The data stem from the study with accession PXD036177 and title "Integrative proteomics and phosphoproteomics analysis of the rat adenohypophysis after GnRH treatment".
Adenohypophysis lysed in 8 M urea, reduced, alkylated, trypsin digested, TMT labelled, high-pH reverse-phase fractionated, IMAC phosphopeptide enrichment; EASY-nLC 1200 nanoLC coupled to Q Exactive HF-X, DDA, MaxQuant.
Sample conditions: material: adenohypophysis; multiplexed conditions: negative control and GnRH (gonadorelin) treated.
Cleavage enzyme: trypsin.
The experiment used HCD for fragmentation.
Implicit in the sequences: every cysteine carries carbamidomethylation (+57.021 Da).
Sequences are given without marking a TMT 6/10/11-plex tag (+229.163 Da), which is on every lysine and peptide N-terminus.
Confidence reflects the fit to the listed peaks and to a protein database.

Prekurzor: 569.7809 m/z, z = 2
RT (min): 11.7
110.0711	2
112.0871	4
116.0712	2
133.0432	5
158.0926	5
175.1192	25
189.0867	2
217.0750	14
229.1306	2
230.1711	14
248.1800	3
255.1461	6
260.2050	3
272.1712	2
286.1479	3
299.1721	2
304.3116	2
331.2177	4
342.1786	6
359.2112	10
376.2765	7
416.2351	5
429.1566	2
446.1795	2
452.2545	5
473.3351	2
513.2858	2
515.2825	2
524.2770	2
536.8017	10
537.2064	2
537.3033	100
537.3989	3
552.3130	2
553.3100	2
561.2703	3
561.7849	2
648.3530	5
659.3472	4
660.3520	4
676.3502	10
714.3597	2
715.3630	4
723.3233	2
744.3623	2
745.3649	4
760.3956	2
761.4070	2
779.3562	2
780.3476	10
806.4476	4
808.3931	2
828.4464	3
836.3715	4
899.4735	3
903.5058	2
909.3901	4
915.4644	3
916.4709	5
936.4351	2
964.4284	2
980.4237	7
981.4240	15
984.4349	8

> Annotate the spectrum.
175.1192 y1
723.3233 y5
780.3476 y6
359.2112 b1
416.2351 b2
513.2858 b3
676.3502 b4
836.3715 b5
964.4284 b6
158.0926 y1-NH3
286.1479 y2-NH3
446.1795 y3-NH3
331.2177 a1
648.3530 a4
561.2703 parent-NH3++
112.0871 Imm-R-NH3
133.0432 Imm-C(cam)
230.1711 intact tag

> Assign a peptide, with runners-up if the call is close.
EGPYCQR
Estimated confidence: firm

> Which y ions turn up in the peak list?
y1, y5 and y6.

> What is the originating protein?
E3 ubiquitin-protein ligase (Ubr2, D5MTH0), residues 159 to 165.